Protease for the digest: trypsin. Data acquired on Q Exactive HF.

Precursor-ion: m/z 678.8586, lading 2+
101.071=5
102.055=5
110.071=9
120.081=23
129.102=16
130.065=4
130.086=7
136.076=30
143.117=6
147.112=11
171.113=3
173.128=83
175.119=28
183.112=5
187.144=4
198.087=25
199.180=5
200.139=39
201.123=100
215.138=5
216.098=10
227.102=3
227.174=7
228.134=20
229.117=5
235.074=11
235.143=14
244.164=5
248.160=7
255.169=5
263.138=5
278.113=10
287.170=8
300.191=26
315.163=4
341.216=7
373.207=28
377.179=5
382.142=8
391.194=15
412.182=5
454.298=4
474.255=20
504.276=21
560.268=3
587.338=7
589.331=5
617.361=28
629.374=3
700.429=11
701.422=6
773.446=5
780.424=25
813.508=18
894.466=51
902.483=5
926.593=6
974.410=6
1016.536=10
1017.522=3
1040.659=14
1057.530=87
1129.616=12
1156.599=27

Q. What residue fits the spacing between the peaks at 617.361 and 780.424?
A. Gap: 163.063 | Match: tyrosine (Y) | Residue mass: 163.063

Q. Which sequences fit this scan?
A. SLVYNYLLTDR (confidence 0.99)

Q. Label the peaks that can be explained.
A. 136.076 [imm. Y] | 173.128 [a2] | 175.119 [y1] | 183.112 [b2-H2O] | 187.144 [int LT-CO] | 199.180 [int LL-CO] | 201.123 [b2] | 215.138 [int LT] | 227.174 [int LL] | 235.143 [int VY-CO] | 263.138 [int VY] | 278.113 [int YN] | 300.191 [b3] | 377.179 [int VYN] | 391.194 [y3] | 504.276 [y4] | 560.268 [b5-NH3] | 617.361 [y5] | 780.424 [y6] | 894.466 [y7] | 1057.530 [y8] | 1156.599 [y9]
Apparently also in the isolation window: GSAVNILLITPEK, charge 2, m/z 677.90; its peaks: 147.112 [y1] | 216.098 [b3] | 315.163 [b4] | 373.207 [y3] | 474.255 [y4] | 587.338 [y5] | 813.508 [y7] | 926.593 [y8]